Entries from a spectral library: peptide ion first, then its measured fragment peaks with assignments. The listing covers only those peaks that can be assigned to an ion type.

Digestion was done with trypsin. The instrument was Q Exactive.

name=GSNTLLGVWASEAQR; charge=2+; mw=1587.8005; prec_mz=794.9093
#mz	rel_int	ion
175.120	157	y1
342.141	204	b4-18
360.151	88	b4
374.215	50	y3
590.295	95	y5
661.329	94	y6
847.407	708	y7
946.472	142	y8
1003.492	999	y9
1116.573	568	y10
Est. probability: 0.99

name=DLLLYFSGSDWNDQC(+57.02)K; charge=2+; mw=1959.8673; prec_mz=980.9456
#mz	rel_int	ion
120.082	136	immonium F
129.103	67	y1-18
130.087	25	y1-17
136.076	231	immonium Y
147.114	49	y1
159.092	101	immonium W
199.181	125	internal-LL-28
201.124	635	a2
227.176	93	internal-LL
229.119	999	b2
249.161	56	internal-LY-28
277.155	60	internal-LY
307.144	124	y2
342.204	709	b3
416.159	40	internal-DWN
417.194	33	y3-18
418.177	123	y3-17
435.204	61	y3
455.290	67	b4
550.230	125	y4
664.271	92	y5
850.350	141	y6
1109.423	88	y9
1196.451	159	y10
1343.523	117	y11
Est. probability: 0.99

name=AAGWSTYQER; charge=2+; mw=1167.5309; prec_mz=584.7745
#mz	rel_int	ion
101.071	40	immonium Q
102.055	17	immonium E
112.087	14	immonium R-17
115.087	250	a2
129.066	16	internal-AG
136.076	118	immonium Y
143.082	191	b2
158.093	39	y1-17
159.092	718	immonium W
175.119	205	y1
200.103	65	b3
216.114	264	internal-GW-28
244.109	129	internal-GW
287.135	17	y2-17
292.129	28	internal-YQ
304.161	76	y2
415.193	46	y3-17
432.219	52	y3
595.281	154	y4
696.334	263	y5
765.356	64	y6-18
766.340	21	y6-17
783.364	999	y6
969.444	36	y7
1026.467	253	y8
Est. probability: 0.99